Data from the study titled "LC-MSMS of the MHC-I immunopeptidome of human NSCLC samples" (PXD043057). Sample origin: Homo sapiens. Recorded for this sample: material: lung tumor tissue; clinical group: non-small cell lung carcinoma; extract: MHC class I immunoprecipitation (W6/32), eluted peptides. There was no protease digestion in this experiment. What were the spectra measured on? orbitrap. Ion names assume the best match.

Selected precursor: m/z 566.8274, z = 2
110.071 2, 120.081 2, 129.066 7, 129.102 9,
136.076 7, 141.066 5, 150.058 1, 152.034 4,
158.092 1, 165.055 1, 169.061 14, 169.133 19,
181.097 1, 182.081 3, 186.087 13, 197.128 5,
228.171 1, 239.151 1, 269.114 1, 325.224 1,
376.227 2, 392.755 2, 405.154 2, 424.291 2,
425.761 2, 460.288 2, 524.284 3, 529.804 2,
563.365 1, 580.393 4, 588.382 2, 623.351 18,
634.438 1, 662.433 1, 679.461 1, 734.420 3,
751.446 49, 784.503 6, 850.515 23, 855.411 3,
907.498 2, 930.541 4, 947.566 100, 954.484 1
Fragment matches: 182.081 y1 +Y; 269.114 y2 +S; 524.284 y4 +RV; 623.351 y5 +V; 751.446 y6 +K; 376.227 y6 2+; 850.515 y7 +V; 425.761 y7 2+; 947.566 y8 +P; 186.087 b2 +GQ; 734.420 y6-NH3; 930.541 y8-NH3; 529.804 y9-NH3 2+; 169.061 b2-NH3; 158.092 a2; 169.133 internal-PV-CO; 197.128 internal-PV; 228.171 internal-VK; 325.224 internal-PVK; 424.291 internal-PVKV; 580.393 internal-PVKVR; 679.461 internal-PVKVRV; 136.076 Y immonium
Peptide call: GQPVKVRVSY
Chance of being right: 0.99
Modified residues: none; Formula: C51H85N15O14; Precursor error: +0.2 ppm; Bonds covered: 7 of 9; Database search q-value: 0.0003; Protein's organism: Homo sapiens